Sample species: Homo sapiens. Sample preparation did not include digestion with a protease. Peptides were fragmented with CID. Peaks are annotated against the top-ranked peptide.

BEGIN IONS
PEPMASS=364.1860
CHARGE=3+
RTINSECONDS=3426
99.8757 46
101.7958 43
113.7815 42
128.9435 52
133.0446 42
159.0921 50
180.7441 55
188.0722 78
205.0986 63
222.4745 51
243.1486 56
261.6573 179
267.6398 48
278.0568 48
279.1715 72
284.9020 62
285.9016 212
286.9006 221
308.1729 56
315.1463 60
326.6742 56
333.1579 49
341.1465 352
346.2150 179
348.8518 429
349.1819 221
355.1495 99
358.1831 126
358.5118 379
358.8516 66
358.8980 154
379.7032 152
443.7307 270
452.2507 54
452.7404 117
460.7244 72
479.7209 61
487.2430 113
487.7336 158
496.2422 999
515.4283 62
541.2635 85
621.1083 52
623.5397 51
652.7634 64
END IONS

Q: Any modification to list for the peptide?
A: No modifications to list.

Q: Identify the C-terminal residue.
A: Tryptophan, symbol W.

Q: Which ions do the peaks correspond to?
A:
  205.0986 y1
  333.1579 y2
  460.7244 y7++
  496.2422 y8++
  308.1729 b3
  379.7032 b7++
  443.7307 b8++
  315.1463 y2-H2O
  487.2430 y8-H2O++
  487.7336 y8-NH3++
  358.1831 precursor-H2O+++
  358.5118 precursor-NH3+++
  159.0921 W immonium

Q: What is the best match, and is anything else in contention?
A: VAHELAHQW (0.99)